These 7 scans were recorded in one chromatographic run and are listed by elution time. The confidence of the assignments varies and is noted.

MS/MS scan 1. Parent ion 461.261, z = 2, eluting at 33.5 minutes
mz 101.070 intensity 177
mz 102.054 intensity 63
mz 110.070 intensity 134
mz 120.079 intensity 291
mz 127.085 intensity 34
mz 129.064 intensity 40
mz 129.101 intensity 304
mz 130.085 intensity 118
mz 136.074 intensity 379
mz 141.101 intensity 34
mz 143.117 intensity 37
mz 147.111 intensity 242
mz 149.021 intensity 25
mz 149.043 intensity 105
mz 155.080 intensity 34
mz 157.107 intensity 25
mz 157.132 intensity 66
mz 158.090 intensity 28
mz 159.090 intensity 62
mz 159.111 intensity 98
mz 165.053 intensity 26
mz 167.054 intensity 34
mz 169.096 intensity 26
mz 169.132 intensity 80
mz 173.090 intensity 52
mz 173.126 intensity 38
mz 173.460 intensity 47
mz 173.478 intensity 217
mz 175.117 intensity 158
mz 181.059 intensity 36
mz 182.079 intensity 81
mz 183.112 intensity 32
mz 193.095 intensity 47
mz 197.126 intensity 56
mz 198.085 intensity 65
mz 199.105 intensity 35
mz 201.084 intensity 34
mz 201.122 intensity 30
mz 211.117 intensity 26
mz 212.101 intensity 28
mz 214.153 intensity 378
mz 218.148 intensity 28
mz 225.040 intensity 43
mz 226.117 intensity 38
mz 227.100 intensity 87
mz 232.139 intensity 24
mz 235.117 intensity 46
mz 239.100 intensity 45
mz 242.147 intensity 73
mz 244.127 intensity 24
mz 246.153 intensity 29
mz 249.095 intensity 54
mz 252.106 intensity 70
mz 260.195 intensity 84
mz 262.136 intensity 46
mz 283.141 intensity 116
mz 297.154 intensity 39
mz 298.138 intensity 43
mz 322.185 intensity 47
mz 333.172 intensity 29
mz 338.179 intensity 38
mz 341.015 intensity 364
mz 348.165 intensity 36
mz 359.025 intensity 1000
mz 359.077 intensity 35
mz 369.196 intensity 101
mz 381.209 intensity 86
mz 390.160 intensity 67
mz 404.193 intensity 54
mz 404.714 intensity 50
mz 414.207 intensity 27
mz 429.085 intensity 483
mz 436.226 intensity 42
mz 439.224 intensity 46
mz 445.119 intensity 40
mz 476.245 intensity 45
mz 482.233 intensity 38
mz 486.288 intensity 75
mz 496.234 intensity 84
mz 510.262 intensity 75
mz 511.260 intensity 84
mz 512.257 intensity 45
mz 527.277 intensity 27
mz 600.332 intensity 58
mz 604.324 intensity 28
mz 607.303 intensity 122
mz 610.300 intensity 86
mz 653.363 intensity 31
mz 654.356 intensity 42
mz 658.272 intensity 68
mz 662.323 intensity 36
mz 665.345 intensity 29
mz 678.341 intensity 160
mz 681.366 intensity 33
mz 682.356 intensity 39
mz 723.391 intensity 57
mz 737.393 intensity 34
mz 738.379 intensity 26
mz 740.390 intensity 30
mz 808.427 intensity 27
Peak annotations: 102.054 (immonium E), 110.070 (immonium H), 129.101 (y1-H2O), 130.085 (y1-NH3), 147.111 (y1), 157.132 (a2), 260.195 (y2), 322.185 (b3), 369.196 (y6 2+), 404.714 (y7 2+), 436.226 (b4), 486.288 (y4), 600.332 (y5), 662.323 (b6), 737.393 (y6), 808.427 (y7)
Candidate sequences: {"LAHNPEIK": 0.75}

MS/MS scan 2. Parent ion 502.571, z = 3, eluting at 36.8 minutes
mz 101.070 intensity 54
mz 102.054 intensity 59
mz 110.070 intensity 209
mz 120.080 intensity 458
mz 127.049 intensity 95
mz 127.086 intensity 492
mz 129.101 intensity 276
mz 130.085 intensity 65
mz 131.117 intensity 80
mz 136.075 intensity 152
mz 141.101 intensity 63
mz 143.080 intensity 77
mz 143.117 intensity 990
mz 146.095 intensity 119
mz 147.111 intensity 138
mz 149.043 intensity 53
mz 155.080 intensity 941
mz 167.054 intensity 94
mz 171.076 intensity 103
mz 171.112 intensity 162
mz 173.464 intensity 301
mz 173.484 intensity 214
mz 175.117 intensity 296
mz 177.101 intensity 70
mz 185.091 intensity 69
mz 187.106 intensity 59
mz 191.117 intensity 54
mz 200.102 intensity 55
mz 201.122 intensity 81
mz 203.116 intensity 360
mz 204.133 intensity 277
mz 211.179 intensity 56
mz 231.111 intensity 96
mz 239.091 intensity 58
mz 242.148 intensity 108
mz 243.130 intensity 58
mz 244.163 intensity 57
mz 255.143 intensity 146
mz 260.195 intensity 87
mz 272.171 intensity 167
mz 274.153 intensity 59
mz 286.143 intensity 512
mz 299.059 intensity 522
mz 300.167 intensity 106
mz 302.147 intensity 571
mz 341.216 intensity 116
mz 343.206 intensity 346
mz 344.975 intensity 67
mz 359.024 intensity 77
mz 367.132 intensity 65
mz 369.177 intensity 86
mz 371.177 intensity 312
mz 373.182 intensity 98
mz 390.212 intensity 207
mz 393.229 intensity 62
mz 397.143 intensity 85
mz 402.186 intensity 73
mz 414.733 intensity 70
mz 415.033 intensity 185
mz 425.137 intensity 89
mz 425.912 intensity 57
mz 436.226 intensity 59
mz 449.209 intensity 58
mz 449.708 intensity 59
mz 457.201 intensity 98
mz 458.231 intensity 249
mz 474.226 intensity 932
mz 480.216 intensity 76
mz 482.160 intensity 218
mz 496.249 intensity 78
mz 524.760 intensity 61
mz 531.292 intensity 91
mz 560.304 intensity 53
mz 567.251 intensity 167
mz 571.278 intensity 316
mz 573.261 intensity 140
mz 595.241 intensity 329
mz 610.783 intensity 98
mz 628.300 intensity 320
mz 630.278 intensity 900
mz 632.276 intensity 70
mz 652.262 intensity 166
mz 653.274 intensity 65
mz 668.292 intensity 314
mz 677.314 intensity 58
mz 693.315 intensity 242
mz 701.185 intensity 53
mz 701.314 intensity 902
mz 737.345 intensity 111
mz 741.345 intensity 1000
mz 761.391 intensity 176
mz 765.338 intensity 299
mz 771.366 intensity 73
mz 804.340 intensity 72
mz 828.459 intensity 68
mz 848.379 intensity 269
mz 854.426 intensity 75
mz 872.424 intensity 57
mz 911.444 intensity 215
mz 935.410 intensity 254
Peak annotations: 102.054 (immonium E), 110.070 (immonium H), 143.117 (a2), 171.112 (b2), 175.117 (y1), 286.143 (y5 2+), 367.132 (internal GDHG), 371.177 (y7 2+), 425.137 (internal DGDH), 457.201 (y4-NH3), 474.226 (y4), 524.760 (y10 2+), 567.251 (a6), 571.278 (y5), 573.261 (b12 2+), 595.241 (b6), 610.783 (y12 2+), 628.300 (y6), 652.262 (b7), 668.292 (y13 2+), 741.345 (y7), 765.338 (b8), 854.426 (y8), 911.444 (y9), 935.410 (b10)
Candidate sequences: {"GLDGDHGLP(+15.99)GPP(+15.99)GER": 0.75}

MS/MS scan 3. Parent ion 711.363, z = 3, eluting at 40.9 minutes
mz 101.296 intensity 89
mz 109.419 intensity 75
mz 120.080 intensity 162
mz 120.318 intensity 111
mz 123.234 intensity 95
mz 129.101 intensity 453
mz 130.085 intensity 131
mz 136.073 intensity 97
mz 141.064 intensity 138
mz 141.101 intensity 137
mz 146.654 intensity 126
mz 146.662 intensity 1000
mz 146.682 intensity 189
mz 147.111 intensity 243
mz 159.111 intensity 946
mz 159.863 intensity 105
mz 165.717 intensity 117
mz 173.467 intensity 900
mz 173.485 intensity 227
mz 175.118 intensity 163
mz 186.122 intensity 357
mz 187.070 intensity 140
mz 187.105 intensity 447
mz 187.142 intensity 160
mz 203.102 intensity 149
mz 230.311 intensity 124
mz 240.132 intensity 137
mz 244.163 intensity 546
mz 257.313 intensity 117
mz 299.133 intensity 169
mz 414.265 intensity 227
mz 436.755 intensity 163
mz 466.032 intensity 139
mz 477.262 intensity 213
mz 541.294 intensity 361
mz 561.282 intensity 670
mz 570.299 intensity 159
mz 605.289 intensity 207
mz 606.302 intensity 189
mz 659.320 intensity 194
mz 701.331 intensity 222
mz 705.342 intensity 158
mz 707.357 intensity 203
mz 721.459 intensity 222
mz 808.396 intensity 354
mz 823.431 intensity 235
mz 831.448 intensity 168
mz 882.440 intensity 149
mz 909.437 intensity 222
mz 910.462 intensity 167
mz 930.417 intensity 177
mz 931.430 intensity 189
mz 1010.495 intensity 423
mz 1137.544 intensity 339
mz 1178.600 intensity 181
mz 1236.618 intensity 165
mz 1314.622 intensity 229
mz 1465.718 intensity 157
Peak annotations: 129.101 (y1-H2O), 130.085 (y1-NH3), 147.111 (y1), 159.111 (a2), 187.105 (b2), 477.262 (y4), 606.302 (y5), 705.342 (b7), 707.357 (y6), 808.396 (y7), 909.437 (y8), 1010.495 (y9)
Candidate sequences: {"SVTSTQTITTTTTTTETTQK isolated at M+1": 0.90}
Mods: none
Molecular formula: C86H151N23O39
Stretches of unproven order: S1-V2, T3-T7, I8-T11, T17-Q19

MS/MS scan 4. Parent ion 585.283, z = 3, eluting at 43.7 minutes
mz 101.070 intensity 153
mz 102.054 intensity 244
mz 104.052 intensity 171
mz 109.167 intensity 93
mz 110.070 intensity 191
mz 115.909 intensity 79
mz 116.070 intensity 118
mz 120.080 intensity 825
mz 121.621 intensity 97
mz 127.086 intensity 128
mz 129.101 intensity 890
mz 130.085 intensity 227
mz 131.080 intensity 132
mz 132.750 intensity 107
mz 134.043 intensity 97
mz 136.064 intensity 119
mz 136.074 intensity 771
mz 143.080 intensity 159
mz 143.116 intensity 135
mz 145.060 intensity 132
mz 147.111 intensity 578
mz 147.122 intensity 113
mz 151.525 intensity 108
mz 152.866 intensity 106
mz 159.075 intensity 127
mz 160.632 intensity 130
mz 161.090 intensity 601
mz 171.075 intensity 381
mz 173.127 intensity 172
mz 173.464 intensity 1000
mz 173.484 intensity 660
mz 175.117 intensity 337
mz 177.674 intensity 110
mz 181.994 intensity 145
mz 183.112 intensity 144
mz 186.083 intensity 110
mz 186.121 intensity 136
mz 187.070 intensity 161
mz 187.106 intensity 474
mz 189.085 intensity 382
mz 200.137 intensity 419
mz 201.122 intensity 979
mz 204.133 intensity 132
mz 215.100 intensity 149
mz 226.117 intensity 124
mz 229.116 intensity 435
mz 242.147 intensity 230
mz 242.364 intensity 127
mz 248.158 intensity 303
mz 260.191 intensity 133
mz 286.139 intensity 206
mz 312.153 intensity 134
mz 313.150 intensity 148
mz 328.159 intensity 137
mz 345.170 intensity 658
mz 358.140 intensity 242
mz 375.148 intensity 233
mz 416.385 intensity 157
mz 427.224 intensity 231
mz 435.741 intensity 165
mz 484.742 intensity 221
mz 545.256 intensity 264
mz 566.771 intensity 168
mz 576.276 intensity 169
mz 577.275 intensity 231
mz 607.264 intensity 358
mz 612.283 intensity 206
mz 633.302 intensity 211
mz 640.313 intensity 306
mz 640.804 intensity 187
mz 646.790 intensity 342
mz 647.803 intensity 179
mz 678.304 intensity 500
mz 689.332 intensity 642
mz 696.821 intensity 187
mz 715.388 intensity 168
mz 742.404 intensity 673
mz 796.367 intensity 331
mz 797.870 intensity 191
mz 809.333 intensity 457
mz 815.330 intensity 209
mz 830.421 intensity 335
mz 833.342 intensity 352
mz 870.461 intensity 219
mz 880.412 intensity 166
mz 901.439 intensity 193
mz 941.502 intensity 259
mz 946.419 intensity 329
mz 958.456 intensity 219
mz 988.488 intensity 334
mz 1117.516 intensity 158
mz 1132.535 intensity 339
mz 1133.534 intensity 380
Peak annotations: 102.054 (immonium E), 120.080 (immonium F), 129.101 (y1-H2O), 130.085 (y1-NH3), 147.111 (y1), 161.090 (a2), 171.075 (b2-H2O), 189.085 (b2), 286.139 (internal ADV), 312.153 (internal PDV), 375.148 (b4), 566.771 (y11 2+), 640.313 (y12 2+), 678.304 (b7), 715.388 (y6), 830.421 (y7), 988.488 (y9), 1132.535 (y11), 1133.534 (y11 isotope)
Candidate sequences: {"TSADVFGSSADEPDVKK isolated at M+1": 0.99}
Mods: none
Molecular formula: C74H117N19O30
Species: Labeo rohita
Stretches of unproven order: T1-S2, A3-D4, S9-A10, E12-K16

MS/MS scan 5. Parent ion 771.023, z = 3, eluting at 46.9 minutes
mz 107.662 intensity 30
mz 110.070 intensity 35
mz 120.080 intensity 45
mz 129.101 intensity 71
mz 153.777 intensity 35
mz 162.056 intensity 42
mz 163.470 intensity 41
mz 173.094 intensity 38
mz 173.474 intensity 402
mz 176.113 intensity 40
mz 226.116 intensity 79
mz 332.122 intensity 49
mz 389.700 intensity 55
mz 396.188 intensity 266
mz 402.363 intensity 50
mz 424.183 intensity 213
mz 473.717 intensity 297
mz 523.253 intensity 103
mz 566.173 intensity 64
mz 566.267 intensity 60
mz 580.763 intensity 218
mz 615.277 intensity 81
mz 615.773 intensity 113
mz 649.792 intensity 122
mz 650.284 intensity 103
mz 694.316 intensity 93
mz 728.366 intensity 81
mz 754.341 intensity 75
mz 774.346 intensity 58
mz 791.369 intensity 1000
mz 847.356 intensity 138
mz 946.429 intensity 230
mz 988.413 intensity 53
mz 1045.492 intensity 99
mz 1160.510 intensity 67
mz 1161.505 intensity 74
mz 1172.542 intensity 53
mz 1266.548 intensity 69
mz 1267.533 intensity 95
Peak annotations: 110.070 (immonium H), 226.116 (internal PQ), 396.188 (y6 2+), 424.183 (b8 2+), 473.717 (b9 2+), 523.253 (b10 2+), 566.267 (y4), 580.763 (b11 2+), 694.316 (y5), 774.346 (y6-NH3), 791.369 (y6), 847.356 (b8), 946.429 (b9), 1045.492 (b10), 1160.510 (b11), 1161.505 (b11 isotope), 1266.548 (y10)
Candidate sequences: {"AAHTHDVDVVDC(+57.02)SIPQYNNR": 0.90}
Mods: carbamidomethylation on C12
Molecular formula: C96H147N31O34S
Species: Labeo rohita
Stretches of unproven order: A1-D8, C12-I14, Y17-R20

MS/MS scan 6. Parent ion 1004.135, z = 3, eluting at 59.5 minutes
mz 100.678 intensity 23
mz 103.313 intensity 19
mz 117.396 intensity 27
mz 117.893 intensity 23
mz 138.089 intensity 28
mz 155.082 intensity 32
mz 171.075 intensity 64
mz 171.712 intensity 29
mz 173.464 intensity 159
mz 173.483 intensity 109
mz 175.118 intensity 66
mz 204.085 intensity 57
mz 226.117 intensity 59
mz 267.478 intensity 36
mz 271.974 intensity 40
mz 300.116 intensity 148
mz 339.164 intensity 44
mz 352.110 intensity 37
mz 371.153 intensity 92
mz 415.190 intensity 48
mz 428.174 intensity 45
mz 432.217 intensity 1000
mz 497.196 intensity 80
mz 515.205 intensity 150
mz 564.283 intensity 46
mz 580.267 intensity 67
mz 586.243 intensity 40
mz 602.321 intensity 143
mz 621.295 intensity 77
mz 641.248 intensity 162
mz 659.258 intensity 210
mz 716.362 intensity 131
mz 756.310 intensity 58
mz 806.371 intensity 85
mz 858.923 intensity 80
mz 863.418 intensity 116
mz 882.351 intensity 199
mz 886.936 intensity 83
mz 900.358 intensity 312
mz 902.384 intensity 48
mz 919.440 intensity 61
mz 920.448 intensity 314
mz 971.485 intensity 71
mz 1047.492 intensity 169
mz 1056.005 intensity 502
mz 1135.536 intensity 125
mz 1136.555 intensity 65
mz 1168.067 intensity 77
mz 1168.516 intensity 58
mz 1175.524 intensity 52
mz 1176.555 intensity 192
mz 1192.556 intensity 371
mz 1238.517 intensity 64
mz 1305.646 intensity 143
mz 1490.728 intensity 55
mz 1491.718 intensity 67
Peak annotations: no assignments
Candidate sequences: not identified

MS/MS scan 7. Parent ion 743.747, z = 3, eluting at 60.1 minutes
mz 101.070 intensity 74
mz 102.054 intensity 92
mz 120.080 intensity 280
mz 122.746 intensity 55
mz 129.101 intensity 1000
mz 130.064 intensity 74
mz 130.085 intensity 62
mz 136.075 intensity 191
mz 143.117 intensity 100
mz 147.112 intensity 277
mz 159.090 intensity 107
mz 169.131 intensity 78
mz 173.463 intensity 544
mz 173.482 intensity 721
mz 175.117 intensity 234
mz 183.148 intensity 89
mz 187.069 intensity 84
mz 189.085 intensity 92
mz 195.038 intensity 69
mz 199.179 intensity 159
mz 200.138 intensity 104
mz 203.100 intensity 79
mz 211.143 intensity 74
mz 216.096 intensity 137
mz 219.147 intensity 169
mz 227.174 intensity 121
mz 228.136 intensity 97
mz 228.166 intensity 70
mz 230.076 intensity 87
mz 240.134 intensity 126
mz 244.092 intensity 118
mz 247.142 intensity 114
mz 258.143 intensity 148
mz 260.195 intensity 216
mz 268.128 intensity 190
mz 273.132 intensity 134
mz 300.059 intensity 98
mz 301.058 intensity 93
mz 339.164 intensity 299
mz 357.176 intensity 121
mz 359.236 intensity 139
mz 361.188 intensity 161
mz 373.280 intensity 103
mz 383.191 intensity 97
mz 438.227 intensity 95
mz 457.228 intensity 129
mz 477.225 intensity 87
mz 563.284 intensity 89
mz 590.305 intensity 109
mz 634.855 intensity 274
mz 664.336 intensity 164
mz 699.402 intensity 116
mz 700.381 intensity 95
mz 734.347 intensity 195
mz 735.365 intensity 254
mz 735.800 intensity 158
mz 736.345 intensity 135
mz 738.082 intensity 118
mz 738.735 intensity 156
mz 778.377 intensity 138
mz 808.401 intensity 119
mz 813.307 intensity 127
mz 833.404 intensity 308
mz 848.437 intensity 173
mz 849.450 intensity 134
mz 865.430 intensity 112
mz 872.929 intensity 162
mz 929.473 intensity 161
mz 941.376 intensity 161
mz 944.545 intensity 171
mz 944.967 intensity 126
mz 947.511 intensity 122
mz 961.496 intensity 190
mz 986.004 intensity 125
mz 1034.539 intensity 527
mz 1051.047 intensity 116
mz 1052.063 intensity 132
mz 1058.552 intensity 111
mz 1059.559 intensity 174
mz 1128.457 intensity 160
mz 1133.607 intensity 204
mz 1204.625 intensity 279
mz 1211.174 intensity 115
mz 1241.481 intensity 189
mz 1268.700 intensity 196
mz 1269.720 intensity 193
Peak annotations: 101.070 (immonium Q), 102.054 (immonium E), 120.080 (immonium F), 129.101 (y1-H2O), 130.085 (y1-NH3), 147.112 (y1), 260.195 (y2), 373.280 (y3), 634.855 (y12 2+), 734.347 (b6), 738.082 (precursor-NH3 3+), 808.401 (b15 2+), 833.404 (b7), 961.496 (b8), 1051.047 (y19 2+), 1058.552 (b9), 1268.700 (y12)
Candidate sequences: {"KSQNFEVKPLN(+0.98)GNSAQLILK": 0.45, "KSQNFEVKPLNGN(+0.98)SAQLILK": 0.40}
The doubt is over which residue is modified.

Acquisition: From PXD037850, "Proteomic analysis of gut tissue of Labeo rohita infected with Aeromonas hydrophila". The biological material was derived from Labeo rohita. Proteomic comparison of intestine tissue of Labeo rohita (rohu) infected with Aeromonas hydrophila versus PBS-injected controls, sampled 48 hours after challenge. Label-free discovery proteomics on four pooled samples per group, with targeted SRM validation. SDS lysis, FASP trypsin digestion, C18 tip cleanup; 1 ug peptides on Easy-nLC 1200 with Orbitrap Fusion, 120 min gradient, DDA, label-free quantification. Peptides were produced with trypsin as the protease. Setup: Orbitrap Fusion, HCD.